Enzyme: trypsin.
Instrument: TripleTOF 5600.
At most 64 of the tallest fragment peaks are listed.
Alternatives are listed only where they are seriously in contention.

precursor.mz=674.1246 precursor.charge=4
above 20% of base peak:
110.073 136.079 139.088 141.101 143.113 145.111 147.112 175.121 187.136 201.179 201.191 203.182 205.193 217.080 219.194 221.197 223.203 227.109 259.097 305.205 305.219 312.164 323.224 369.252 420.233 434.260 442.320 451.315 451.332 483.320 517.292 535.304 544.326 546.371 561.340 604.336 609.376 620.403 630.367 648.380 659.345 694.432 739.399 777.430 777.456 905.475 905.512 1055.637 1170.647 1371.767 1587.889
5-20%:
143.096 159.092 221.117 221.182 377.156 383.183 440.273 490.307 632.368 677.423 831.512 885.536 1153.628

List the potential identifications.
(+304.21)-ETLEQLSEFNDSLK(+304.21)K(+304.21)
Posterior probability: 0.90

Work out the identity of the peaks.
434.260: b1, 442.320: y2^2, 451.315: y1, 517.292: b2-H2O, 535.304: b2, 620.403: a3, 630.367: b3-H2O, 648.380: b3, 777.430: b4, 905.475: b5

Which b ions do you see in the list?
b1, b2, b3, b4 and b5.